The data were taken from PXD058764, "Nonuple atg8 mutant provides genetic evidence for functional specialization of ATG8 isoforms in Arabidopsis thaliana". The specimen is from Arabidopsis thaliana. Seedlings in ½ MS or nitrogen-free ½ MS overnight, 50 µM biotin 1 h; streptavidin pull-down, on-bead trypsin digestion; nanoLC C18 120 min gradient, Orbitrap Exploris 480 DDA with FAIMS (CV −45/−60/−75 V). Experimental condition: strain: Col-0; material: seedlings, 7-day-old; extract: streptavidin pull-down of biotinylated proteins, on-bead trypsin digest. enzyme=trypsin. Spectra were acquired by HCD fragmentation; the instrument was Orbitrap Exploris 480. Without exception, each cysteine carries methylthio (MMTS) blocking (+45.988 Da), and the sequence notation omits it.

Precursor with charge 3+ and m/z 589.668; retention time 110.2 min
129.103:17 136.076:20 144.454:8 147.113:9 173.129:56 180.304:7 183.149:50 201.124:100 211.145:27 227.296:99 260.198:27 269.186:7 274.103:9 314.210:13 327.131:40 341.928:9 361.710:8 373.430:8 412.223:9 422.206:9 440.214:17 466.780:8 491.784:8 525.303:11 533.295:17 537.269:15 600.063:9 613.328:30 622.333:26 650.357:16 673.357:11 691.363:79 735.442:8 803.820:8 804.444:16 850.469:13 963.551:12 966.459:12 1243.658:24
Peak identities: 147.11 (y(1) +K); 260.20 (y(2) +L); 533.30 (y(5) +GTD); 691.36 (y(7) +TG); 804.44 (y(8) +L); 1243.66 (y(13)); 622.33 (y(13)++); 201.12 (b(2) +SL); 314.21 (b(3) +L); 735.44 (b(8)); 850.47 (b(9) +D); 963.55 (b(10) +L); 129.10 (y(1)-H2O); 673.36 (y(7)-H2O); 613.33 (y(13)-H2O++); 173.13 (a(2)); 183.15 (int LP-CO); 211.15 (int LP); 274.10 (int GTD); 327.13 (int PGGD); 440.21 (int PGGDL); 537.27 (int PLPGGD)
Plausible peptides:
  SLLPLPGGDLLTGGTDLK - 99%
Mods: none
Molecular formula: C79H135N19O26
Calculated mass: 1765.9826 Da
Matched intensity: 71%
Bond coverage: 10 of 17
Residues the ladder does not order: S1-L2, P4-L5, P6-G8, T12-G13, G14-D16